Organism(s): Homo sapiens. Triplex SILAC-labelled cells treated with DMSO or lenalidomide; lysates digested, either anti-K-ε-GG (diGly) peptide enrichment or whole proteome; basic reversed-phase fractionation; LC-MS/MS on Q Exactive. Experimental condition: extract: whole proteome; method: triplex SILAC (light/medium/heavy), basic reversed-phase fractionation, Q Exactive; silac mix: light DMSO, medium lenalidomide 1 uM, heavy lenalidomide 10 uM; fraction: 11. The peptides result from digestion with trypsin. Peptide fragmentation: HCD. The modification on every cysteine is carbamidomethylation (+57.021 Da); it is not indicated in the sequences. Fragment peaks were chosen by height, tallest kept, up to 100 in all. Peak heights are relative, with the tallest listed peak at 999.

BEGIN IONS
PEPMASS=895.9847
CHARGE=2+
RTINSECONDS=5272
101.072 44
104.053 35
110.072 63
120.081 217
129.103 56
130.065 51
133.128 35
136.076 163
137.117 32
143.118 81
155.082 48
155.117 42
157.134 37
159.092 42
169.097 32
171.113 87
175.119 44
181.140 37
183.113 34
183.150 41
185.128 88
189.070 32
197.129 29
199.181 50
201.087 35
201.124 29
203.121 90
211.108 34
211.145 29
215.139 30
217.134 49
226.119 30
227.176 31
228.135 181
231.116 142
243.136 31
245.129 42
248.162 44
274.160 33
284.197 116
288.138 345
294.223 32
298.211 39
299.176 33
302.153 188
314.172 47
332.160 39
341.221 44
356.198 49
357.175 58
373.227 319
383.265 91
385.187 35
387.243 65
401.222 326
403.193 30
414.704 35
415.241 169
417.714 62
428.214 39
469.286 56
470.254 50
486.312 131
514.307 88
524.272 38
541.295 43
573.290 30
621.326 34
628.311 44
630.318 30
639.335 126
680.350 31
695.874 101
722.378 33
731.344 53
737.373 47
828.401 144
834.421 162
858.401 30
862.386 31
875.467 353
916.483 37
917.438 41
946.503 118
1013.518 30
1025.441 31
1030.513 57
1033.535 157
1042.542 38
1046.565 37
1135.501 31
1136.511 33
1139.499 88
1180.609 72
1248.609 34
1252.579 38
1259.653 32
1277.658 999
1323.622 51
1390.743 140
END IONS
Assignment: VMGILPFSAPSCGLITK - 99%
Modifications: only the fixed ones; Chemical formula: C81H135N19O22S2; Calculated mass: 1789.9470 Da; Precursor error: +4.4 ppm; Intensity explained: 61%; Protein match: Ski oncogene (SKI, P12755); Species: Homo sapiens; Order taken from the database: V1-M2, P10-I15, T16-K17
Peak labels: 104.053 [M immonium], 120.081 [F immonium], 129.103 [y1-H2O], 143.118 [internal GI-CO], 169.097 [internal AP], 171.113 [internal GI], 183.150 [internal LP-CO], 189.070 [internal MG], 197.129 [internal IT-H2O], 199.181 [internal IL-CO], 203.121 [a2], 211.145 [internal LP], 215.139 [internal IT], 217.134 [internal PF-CO], 227.176 [internal IL], 231.116 [b2], 245.129 [internal PF], 248.162 [y2], 284.197 [internal GIL], 288.138 [b3], 302.153 [internal MGI], 332.160 [internal PFS], 373.227 [a4], 401.222 [b4], 415.241 [internal MGIL], 486.312 [a5], 514.307 [b5], 628.311 [internal PSCGLI], 639.335 [y12²⁺], 695.874 [y13²⁺], 875.467 [y8], 946.503 [y9], 1033.535 [y10], 1180.609 [y11], 1259.653 [y12-H2O], 1277.658 [y12], 1390.743 [y13]